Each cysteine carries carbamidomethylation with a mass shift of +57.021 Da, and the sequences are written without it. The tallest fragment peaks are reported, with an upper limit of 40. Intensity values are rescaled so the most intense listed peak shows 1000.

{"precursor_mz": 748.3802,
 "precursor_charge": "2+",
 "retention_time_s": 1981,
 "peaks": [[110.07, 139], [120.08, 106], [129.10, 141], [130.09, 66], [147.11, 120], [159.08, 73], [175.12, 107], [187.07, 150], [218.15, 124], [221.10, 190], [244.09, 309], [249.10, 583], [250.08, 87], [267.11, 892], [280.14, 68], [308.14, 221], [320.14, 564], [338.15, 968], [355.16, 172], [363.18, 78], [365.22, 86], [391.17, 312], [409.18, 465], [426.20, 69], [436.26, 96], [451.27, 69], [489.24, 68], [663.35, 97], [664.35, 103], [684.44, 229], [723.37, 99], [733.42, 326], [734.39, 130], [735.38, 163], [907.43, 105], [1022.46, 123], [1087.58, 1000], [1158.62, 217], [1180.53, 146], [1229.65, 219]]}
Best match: EHAAPQEPTVAFAK 99%
Modified residues: none
Elemental formula: C67H102N18O21
Calculated mass: 1494.7467 Da
Precursor mass error: -0.6 ppm
Share of listed intensity explained: 73%
Taxon: Myxococcus xanthus
Observed mass: 1494.746 Da
Order not shown by the fragments: E1-H2, P5-E7, P8-V10
Peak assignments: 147.11 y1+ | 218.15 y2+ | 365.22 y3+ | 436.26 y4+ | 733.42 y7+ | 1087.58 y10+ | 1158.62 y11+ | 1229.65 y12+ | 267.11 b2+ | 338.15 b3+ | 409.18 b4+ | 129.10 y1-H2O+ | 130.09 y1-NH3+ | 249.10 b2-H2O+ | 320.14 b3-H2O+ | 391.17 b4-H2O+ | 280.14 internal-HAA | 355.16 internal-PQE | 426.20 internal-APQE | 110.07 imm H | 120.08 imm F

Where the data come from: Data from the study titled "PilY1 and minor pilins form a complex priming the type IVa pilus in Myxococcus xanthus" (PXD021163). Sample: Myxococcus xanthus DK 1622. Sample conditions: strain: DK1622 derivative. Digestion protease: trypsin. Mass spectrometer used: Q Exactive.